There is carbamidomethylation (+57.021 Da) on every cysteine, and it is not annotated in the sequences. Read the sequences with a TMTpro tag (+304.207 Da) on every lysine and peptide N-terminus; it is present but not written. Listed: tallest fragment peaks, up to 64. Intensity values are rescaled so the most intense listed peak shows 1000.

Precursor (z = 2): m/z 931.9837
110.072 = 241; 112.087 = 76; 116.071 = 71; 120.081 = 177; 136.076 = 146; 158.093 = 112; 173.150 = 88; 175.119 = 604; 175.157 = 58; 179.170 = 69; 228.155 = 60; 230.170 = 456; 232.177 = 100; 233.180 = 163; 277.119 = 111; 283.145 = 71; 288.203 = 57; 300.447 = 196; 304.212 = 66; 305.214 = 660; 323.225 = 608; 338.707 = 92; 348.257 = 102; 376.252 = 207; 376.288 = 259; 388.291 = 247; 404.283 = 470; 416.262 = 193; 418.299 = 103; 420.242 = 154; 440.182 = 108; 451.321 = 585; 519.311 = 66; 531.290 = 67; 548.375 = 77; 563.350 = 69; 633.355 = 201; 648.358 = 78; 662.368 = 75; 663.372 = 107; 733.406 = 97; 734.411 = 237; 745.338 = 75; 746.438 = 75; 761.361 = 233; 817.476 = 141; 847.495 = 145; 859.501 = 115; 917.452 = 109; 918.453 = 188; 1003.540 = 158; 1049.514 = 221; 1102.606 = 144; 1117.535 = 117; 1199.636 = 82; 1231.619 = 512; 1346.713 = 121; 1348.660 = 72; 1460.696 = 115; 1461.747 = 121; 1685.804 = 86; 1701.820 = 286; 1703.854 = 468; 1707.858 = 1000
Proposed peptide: VNDLAEGVP[Oxidation]YYFR
Confidence: 70%
Could also be: none found
Neutral mass: 1861.953 Da
Marked peaks:
110.072 = 241 <unknown>; 112.087 = 76 <immonium R-NH3>; 116.071 = 71 <unknown>; 120.081 = 177 <immonium F>; 136.076 = 146 <immonium Y>; 158.093 = 112 <y1-NH3+>; 173.150 = 88 <unknown>; 175.119 = 604 <y1+>; 175.157 = 58 <unknown>; 179.170 = 69 <unknown>; 228.155 = 60 <unknown>; 230.170 = 456 <unknown>; 232.177 = 100 <unknown>; 233.180 = 163 <unknown>; 277.119 = 111 <unknown>; 283.145 = 71 <unknown>; 288.203 = 57 <unknown>; 300.447 = 196 <unknown>; 304.212 = 66 <unknown>; 305.214 = 660 <tag ion>; 323.225 = 608 <unknown>; 338.707 = 92 <unknown>; 348.257 = 102 <unknown>; 376.252 = 207 <unknown>; 376.288 = 259 <a1+>; 388.291 = 247 <unknown>; 404.283 = 470 <b1+>; 416.262 = 193 <unknown>; 418.299 = 103 <unknown>; 420.242 = 154 <unknown>; 440.182 = 108 <int(P[Oxidation]YY)>; 451.321 = 585 <unknown>; 519.311 = 66 <unknown>; 531.290 = 67 <unknown>; 548.375 = 77 <unknown>; 563.350 = 69 <unknown>; 633.355 = 201 <b3+>; 648.358 = 78 <unknown>; 662.368 = 75 <unknown>; 663.372 = 107 <unknown>; 733.406 = 97 <unknown>; 734.411 = 237 <unknown>; 745.338 = 75 <unknown>; 746.438 = 75 <b4+>; 761.361 = 233 <y5+>; 817.476 = 141 <b5+>; 847.495 = 145 <unknown>; 859.501 = 115 <unknown>; 917.452 = 109 <y7+>; 918.453 = 188 <unknown>; 1003.540 = 158 <b7+>; 1049.514 = 221 <unknown>; 1102.606 = 144 <b8+>; 1117.535 = 117 <y9+>; 1199.636 = 82 <unknown>; 1231.619 = 512 <unknown>; 1346.713 = 121 <unknown>; 1348.660 = 72 <unknown>; 1460.696 = 115 <unknown>; 1461.747 = 121 <unknown>; 1685.804 = 86 <unknown>; 1701.820 = 286 <unknown>; 1703.854 = 468 <unknown>; 1707.858 = 1000 <unknown>

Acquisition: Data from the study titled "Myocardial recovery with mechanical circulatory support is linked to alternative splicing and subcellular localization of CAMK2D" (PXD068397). Sample organism: Homo sapiens. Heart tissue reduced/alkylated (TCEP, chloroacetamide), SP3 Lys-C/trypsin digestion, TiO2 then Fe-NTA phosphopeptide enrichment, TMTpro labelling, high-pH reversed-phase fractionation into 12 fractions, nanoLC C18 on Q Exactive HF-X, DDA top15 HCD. The sample was digested using trypsin. The spectra were recorded on Q Exactive HF-X. Peaks come from MaxQuant's processed lists, in which most multiply charged fragments are given as 1+.